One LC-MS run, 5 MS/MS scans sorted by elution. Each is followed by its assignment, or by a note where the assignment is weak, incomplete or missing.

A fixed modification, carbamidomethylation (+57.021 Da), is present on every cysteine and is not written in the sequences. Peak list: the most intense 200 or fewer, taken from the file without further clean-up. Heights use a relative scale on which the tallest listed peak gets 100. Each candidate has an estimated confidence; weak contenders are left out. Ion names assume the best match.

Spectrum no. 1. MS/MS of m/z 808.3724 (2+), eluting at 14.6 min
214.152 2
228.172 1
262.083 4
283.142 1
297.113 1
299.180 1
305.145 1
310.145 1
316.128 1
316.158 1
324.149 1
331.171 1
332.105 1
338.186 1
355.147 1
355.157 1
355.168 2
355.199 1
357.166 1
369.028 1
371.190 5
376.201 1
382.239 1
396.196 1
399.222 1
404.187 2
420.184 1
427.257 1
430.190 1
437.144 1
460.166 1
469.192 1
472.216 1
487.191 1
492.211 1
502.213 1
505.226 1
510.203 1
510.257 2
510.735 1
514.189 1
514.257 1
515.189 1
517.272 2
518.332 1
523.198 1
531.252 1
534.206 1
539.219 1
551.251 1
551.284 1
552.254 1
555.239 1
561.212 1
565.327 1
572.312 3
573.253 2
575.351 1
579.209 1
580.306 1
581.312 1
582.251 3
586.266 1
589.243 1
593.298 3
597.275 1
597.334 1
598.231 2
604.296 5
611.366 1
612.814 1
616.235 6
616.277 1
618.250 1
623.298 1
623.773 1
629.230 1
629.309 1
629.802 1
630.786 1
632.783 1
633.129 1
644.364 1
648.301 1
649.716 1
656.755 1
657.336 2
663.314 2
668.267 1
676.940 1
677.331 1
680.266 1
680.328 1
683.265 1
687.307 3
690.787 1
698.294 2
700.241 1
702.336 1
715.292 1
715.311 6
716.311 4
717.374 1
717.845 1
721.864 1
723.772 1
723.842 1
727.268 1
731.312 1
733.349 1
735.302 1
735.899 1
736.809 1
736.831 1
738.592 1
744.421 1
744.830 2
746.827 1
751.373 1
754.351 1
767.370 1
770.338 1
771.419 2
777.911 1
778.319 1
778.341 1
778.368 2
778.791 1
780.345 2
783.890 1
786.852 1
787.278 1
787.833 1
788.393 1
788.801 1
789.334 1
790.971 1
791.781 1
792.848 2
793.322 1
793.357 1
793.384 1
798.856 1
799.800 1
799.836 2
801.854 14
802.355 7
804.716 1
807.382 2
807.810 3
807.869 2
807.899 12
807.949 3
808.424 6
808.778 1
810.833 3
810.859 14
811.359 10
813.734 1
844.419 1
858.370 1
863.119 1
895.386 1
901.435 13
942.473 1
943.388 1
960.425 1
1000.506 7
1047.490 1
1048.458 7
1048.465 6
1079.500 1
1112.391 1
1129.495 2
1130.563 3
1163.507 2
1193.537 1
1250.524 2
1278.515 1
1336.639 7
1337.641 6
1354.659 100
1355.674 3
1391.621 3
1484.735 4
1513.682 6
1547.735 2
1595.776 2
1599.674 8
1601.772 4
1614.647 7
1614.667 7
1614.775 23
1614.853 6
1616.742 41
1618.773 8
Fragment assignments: none made
Best hit: unknown

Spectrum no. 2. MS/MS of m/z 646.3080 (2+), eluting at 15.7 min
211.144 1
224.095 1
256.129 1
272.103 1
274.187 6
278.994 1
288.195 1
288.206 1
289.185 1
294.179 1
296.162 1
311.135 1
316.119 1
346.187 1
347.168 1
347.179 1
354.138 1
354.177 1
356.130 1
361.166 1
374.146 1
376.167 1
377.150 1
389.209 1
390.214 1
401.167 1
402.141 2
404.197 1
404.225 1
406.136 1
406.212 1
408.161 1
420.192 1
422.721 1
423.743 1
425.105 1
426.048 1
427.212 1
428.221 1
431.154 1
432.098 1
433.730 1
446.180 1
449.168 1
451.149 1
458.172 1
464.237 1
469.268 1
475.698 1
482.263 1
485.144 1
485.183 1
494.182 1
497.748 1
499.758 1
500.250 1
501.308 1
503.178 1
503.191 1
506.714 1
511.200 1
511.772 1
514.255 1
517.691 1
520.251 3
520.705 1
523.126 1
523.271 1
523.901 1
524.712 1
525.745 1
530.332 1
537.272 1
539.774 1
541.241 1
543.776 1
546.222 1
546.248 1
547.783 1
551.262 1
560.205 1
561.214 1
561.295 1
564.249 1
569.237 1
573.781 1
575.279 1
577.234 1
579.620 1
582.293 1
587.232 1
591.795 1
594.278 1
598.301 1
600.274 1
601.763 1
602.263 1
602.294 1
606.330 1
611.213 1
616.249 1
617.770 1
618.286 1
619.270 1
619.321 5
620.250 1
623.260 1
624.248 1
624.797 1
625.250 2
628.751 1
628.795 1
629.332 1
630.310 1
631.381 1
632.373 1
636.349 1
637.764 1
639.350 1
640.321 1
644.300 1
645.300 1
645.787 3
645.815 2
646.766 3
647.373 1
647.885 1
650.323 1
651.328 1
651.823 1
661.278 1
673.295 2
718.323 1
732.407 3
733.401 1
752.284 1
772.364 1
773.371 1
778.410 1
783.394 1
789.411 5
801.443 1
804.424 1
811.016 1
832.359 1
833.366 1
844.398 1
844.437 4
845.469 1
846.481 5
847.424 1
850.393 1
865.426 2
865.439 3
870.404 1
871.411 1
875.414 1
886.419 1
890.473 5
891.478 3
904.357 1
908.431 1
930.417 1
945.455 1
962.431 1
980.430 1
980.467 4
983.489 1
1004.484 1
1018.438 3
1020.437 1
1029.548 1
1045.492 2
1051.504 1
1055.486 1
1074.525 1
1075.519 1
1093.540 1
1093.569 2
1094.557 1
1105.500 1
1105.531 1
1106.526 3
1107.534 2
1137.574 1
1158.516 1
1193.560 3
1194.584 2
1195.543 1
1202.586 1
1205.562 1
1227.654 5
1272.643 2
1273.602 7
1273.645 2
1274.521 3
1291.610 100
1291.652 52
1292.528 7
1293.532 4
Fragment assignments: 274.187 = y2, 374.146 = a4, 389.209 = y3, 402.141 = b4, 485.183 = b5-H2O, 503.191 = b5, 520.251 = y4, 525.745 = y9 2+, 560.205 = b6, 602.294 = y5-NH3, 619.321 = y5, 645.300 = a7, 673.295 = b7, 732.407 = y6, 772.364 = b8, 789.411 = y7, 890.473 = y8, 891.478 = y8 M+1, 1018.438 = b10, 1291.610 = p
Best hit: PSGCTGIVMDVR - 90%
Monoisotopic mass: 1290.6060 Da
Matched intensity: 40%

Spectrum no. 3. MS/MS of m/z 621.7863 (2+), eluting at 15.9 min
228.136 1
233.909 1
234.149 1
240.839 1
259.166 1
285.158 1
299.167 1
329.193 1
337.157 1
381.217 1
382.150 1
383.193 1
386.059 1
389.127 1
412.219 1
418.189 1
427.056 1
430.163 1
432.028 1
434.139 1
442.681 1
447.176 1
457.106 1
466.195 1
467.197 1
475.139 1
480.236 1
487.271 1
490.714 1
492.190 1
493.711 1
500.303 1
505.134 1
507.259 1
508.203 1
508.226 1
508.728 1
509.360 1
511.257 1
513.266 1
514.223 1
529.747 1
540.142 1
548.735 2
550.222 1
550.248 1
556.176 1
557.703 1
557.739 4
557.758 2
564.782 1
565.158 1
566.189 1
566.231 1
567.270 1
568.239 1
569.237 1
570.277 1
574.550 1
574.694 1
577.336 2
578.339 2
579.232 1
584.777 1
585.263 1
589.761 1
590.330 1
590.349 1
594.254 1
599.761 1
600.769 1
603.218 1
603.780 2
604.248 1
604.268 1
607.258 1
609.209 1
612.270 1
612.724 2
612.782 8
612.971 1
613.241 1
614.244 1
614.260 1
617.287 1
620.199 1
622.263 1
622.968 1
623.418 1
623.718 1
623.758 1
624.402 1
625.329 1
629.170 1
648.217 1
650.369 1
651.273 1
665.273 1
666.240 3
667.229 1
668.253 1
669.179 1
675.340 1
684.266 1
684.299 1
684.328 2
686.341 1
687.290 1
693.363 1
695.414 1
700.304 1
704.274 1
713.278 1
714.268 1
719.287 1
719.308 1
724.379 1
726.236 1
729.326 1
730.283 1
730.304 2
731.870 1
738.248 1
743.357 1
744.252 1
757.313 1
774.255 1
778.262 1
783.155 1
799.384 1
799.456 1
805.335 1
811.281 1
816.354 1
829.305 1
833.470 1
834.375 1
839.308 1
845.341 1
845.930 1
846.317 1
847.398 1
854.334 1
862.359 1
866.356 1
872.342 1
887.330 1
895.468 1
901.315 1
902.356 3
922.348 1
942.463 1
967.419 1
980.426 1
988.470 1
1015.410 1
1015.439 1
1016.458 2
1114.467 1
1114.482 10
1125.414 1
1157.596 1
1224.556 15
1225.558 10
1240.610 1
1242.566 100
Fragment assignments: 228.136 = b3, 234.149 = y2, 381.217 = y3, 442.681 = y8-H2O 2+, 508.226 = y9 2+, 508.728 = y9 2+ M+1, 513.266 = b6, 557.758 = y10 2+, 577.336 = y5, 612.782 = p-H2O 2+, 648.217 = b7-H2O, 666.240 = b7, 713.278 = y6-NH3, 730.304 = y6, 845.341 = y7, 862.359 = b9, 902.356 = y8, 1015.439 = y9, 1242.566 = p
Best hit: GAVIGDDPVFSK with a calcium ion in place of two protons (+37.947 Da); the site is not settled - 40% or other - 60%

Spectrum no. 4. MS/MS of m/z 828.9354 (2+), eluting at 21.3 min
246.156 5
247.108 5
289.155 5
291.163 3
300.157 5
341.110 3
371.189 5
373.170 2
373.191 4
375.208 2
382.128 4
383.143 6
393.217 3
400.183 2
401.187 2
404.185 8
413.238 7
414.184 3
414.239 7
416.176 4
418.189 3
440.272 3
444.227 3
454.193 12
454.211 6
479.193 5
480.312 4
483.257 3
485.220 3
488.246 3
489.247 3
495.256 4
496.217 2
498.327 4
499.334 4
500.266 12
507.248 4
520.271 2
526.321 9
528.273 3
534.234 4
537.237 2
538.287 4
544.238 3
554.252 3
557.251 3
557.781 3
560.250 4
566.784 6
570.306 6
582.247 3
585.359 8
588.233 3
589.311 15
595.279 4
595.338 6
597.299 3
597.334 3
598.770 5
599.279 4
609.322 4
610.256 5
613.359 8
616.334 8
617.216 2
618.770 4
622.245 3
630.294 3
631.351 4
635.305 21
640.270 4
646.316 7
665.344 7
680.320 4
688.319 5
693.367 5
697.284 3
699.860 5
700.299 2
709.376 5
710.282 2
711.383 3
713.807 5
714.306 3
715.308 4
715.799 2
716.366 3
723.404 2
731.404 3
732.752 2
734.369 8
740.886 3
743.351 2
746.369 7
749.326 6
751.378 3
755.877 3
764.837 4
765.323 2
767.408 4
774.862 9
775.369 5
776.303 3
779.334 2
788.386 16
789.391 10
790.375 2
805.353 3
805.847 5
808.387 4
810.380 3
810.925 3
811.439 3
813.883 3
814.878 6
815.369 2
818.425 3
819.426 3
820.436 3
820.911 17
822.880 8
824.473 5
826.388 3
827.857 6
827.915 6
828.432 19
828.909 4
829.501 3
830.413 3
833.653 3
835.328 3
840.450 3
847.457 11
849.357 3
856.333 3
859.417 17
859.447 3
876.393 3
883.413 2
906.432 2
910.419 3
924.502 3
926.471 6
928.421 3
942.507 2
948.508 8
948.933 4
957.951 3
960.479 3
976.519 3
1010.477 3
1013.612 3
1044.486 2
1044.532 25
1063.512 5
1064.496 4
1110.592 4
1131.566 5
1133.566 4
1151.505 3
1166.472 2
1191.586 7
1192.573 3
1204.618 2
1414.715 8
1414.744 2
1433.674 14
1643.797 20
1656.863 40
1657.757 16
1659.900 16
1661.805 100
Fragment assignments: 246.156 = y2, 413.238 = b4, 498.327 = a5, 526.321 = b5, 557.781 = y11-NH3 2+, 585.359 = a6, 595.338 = b6-H2O, 613.359 = b6, 731.404 = y7, 818.425 = y8, 926.471 = b9, 1044.532 = y10, 1110.592 = b11, 1131.566 = y11, 1414.744 = y14
Best hit: ELLGLSPESLAAETAR - 25% or other - 75%

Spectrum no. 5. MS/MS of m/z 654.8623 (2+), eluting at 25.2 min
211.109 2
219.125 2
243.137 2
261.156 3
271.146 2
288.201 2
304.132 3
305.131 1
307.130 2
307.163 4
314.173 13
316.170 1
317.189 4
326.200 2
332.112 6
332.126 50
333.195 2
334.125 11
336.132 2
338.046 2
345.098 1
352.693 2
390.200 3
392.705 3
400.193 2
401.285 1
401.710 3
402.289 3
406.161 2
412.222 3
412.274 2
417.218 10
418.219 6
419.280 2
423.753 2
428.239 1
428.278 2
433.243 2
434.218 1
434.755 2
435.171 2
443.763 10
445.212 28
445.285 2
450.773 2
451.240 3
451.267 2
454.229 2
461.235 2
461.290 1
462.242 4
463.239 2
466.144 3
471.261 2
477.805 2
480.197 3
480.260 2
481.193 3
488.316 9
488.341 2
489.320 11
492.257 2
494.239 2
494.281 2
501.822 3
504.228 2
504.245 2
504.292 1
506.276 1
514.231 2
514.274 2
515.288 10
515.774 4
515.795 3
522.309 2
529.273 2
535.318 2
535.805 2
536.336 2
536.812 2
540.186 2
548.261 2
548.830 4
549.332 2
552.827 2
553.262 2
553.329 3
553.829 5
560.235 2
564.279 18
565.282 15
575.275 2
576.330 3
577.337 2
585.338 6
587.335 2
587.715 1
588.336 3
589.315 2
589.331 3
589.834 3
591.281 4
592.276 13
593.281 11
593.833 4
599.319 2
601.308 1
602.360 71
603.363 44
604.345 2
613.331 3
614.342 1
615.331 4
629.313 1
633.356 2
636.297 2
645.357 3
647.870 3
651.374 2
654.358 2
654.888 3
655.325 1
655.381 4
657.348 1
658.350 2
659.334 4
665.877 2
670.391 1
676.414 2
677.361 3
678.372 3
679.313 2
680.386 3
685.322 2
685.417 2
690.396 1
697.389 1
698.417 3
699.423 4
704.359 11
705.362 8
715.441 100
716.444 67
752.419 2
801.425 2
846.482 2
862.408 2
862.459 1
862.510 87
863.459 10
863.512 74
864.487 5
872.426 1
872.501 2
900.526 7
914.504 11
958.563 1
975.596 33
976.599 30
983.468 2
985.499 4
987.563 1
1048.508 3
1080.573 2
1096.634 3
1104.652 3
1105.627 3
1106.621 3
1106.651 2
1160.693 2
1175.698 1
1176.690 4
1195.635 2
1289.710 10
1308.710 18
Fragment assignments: 261.156 = LF internal, 288.201 = y2, 304.132 = a3, 332.126 = b3, 390.200 = ELF internal, 401.285 = y3, 417.218 = a4, 418.219 = a4 M+1, 445.212 = b4, 461.235 = AELF internal, 488.316 = y4, 552.827 = y9 2+, 553.329 = y9 2+ M+1, 553.829 = y9 2+ M+2, 564.279 = a5, 565.282 = a5 M+1, 585.338 = y5-NH3, 588.336 = y10 2+, 592.276 = b5, 593.281 = b5 M+1, 602.360 = y5, 603.363 = y5 M+1, 698.417 = y6-NH3, 699.423 = y6-NH3 M+1, 715.441 = y6, 716.444 = y6 M+1, 862.510 = y7, 863.512 = y7 M+1, 958.563 = y8-NH3, 975.596 = y8, 976.599 = y8 M+1
Best hit: MAELFLNSLLR via the M+2 peak - 99%
Monoisotopic mass: 1305.7115 Da
Matched intensity: 62%

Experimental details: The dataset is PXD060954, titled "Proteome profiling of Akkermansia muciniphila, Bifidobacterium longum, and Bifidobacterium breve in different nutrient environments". organism=Akkermansia muciniphila ATCC BAA-835. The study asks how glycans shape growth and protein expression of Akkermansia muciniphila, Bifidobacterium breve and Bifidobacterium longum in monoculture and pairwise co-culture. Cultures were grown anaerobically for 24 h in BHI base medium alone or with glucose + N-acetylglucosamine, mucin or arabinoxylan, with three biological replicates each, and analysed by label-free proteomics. Recorded for this sample: strain: ATCC BAA-835; treatment: monoculture; medium: BHI base medium; material: cell pellet; time: 24 h. The sample was digested using trypsin. Recorded on timsTOF Pro.